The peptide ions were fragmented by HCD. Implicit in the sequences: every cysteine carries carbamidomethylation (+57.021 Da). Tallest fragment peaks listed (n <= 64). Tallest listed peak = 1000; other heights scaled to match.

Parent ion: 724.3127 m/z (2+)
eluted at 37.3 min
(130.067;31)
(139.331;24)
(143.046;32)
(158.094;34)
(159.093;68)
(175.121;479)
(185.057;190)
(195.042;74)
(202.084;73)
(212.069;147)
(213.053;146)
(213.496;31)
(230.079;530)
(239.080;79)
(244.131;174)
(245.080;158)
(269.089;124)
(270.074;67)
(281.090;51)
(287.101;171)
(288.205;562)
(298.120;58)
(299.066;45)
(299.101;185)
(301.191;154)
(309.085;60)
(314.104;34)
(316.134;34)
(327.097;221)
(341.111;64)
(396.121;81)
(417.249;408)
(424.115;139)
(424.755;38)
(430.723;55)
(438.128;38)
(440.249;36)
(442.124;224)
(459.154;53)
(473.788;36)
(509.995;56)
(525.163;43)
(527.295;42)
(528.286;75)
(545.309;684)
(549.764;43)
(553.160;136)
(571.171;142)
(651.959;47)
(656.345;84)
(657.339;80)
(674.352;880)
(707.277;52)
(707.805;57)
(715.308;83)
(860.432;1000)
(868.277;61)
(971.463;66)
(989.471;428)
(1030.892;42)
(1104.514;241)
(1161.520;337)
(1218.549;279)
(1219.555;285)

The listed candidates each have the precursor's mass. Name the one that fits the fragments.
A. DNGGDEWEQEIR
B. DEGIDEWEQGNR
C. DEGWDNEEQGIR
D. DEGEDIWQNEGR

DNGGDEWEQEIR, choice A. b and y ions that find a matching peak: 14 for A, 2 for B, 3 for C and 2 for D.

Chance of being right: 99%
Annotated peaks: y1-NH3 = 158.094 | immonium W = 159.093 | y1 = 175.121 | a2 = 202.084 | b2-H2O = 212.069 | b2-NH3 = 213.053 | b2 = 230.079 | DE internal = 245.080 | b3-H2O = 269.089 | b3-NH3 = 270.074 | b3 = 287.101 | y2 = 288.205 | EW-H2O internal = 298.120 | EW internal = 316.134 | b4-NH3 = 327.097 | y3 = 417.249 | y6 2+ = 430.723 | b5-NH3 = 442.124 | b5 = 459.154 | y4-H2O = 527.295 | y4-NH3 = 528.286 | y4 = 545.309 | b6-NH3 = 571.171 | y5-H2O = 656.345 | y5 = 674.352 | precursor-H2O 2+ = 715.308 | y6 = 860.432 | y7-H2O = 971.463 | y7 = 989.471 | y8 = 1104.514 | y9 = 1161.520 | y10 = 1218.549 | y10 isotope = 1219.555